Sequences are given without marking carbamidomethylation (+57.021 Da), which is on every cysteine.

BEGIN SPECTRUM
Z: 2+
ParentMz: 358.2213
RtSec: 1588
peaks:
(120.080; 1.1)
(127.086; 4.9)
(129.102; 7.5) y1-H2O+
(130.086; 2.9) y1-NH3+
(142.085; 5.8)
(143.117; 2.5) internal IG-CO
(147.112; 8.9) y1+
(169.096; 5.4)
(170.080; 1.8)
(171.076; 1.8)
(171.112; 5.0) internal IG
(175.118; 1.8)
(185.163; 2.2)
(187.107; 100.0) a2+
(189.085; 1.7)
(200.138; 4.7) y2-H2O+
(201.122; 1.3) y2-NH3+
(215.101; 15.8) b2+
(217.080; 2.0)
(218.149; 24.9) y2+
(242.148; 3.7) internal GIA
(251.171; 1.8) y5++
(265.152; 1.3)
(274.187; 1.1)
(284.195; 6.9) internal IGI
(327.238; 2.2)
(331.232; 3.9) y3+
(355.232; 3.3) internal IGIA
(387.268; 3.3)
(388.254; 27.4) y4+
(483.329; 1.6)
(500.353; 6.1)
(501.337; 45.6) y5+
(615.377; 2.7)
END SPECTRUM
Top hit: DVIGIAK (75%) / DVLGIAK (20%)
The I/L forms fit the peaks equally well.

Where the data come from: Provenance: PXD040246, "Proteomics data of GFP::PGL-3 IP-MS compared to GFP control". The origin of the sample is Caenorhabditis elegans. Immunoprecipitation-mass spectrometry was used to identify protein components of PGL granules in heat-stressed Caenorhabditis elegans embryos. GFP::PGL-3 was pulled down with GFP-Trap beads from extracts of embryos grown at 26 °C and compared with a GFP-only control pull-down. The sample: material: embryos; treatment: heat stress (26 °C); extract: GFP-Trap immunoprecipitation. Protein digestion was performed with trypsin. Instrument used: Orbitrap Exploris 480. Fragmentation used: HCD.